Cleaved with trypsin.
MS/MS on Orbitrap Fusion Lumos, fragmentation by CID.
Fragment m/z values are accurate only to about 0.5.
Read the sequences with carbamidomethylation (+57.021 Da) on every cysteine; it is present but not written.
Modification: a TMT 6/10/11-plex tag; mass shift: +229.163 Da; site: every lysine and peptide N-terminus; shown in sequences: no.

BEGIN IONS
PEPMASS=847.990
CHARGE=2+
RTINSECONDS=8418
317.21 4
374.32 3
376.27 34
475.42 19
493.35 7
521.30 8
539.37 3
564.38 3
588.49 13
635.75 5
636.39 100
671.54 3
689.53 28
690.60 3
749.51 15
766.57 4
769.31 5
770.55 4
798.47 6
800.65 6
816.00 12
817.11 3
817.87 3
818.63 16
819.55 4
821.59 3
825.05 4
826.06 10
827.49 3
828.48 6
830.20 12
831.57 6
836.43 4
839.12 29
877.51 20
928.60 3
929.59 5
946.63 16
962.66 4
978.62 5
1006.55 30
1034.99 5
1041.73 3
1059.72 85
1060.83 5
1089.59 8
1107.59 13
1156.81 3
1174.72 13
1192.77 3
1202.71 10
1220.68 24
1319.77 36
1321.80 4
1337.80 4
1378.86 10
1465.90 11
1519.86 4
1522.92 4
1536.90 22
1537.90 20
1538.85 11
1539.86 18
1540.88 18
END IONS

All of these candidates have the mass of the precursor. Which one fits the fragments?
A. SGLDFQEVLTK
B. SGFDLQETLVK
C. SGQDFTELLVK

The answer is B. Matched b and y ions per candidate: 12 for A, 20 for B and 13 for C.

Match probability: 99%
Assigned peaks: 376.27 y1+ | 475.42 y2+ | 588.49 y3+ | 689.53 y4+ | 818.63 y5+ | 946.63 y6+ | 1059.72 y7+ | 1174.72 y8+ | 1321.80 y9+ | 1378.86 y10+ | 317.21 b1+ | 374.32 b2+ | 521.30 b3+ | 636.39 b4+ | 749.51 b5+ | 877.51 b6+ | 1006.55 b7+ | 1107.59 b8+ | 1220.68 b9+ | 1319.77 b10+ | 671.54 y4-H2O+ | 800.65 y5-H2O+ | 928.60 y6-H2O+ | 929.59 y6-NH3+ | 1041.73 y7-H2O+ | 1156.81 y8-H2O+ | 1089.59 b8-H2O+ | 1202.71 b9-H2O+ | 493.35 a3+ | 978.62 a7+ | 1192.77 a9+ | 839.12 p-H2O++ | 690.60 y4+ 13C | 819.55 y5+ 13C | 1060.83 y7+ 13C